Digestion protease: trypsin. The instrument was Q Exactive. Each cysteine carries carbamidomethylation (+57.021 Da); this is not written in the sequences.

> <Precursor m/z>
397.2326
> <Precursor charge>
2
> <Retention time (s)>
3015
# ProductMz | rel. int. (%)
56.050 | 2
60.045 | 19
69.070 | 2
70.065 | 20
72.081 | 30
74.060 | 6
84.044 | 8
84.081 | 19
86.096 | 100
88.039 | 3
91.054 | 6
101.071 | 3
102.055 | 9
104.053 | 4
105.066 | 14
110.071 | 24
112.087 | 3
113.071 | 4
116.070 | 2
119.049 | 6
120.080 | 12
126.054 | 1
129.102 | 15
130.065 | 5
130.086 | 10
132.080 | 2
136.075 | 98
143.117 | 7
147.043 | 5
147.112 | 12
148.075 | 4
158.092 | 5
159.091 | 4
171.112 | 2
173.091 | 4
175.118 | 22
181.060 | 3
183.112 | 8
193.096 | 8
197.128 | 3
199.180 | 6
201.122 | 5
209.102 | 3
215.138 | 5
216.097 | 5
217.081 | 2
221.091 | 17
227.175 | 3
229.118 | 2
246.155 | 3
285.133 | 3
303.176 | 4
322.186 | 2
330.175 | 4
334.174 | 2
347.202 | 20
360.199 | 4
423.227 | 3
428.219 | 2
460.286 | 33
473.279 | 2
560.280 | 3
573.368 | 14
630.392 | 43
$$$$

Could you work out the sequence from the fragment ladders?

For the precursor at m/z 397.2326 in charge state 2+, the neutral mass is 792.451 Da.

y series (read from the C-terminus; start 19.018, water plus a proton):
y1 175.118: +156.100 = R
y2 246.155: +71.037 = A
y3 347.202: +101.047 = T
y4 460.286: +113.084 = L/I
y5 573.368: +113.082 = L/I
y6 630.392: +57.024 = G
MH+ exceeds the last y ion by 163.07, corresponding to Y

b series | from N-terminus | start H+ (1.007):
b2 221.091: +220.084 = a gap consistent with G + Y
b3 334.174: +113.083 = L/I

The peptide that matches is YGLITAR, with a calculated mass of 792.449 Da. The ladders do not distinguish L from I.

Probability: 0.99
Peak labels: immonium T 74.06 | immonium L/I 86.10 | immonium R-17 112.09 | immonium Y 136.08 | int GL-28 143.12 | y1-17 158.09 | int GL 171.11 | int TA 173.09 | y1 175.12 | a2 193.10 | int IT-18 197.13 | int LI-28 199.18 | int IT 215.14 | b2 221.09 | int LI 227.18 | y2 246.16 | y3-17 330.18 | b3 334.17 | y3 347.20 | y4 460.29 | y5 573.37 | y6 630.39